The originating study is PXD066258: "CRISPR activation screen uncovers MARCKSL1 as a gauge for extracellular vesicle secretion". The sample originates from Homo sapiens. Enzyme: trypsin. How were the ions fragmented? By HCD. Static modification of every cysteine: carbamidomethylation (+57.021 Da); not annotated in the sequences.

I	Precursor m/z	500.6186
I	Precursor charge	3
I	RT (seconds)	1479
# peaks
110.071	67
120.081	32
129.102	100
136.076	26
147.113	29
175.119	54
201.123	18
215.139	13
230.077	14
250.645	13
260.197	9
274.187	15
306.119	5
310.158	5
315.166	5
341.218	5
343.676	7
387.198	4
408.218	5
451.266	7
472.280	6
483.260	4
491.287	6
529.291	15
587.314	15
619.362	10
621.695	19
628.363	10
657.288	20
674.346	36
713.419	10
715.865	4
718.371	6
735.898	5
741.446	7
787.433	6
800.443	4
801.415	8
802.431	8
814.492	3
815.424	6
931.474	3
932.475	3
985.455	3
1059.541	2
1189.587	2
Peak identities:
mz,ion
175.119,y1 +R
274.187,y2 +V
250.645,y4++ +PE
587.314,y5 +S
674.346,y6 +S
787.433,y7 +L
713.419,b7
483.260,y4-NH3
215.139,a2
315.166,internal-EKG
Peptide call: IEKGALTLSSPEVR
Est. probability: 0.90
Other candidates: none
Theoretical neutral mass: 1498.8355 Da; Error: -1.0 ppm; Share of listed intensity explained: 26%; Bonds covered: 6 of 13; From protein: Exosome complex exonuclease RRP44 (DIS3, Q9Y2L1); Precursor neutral mass: 1498.834 Da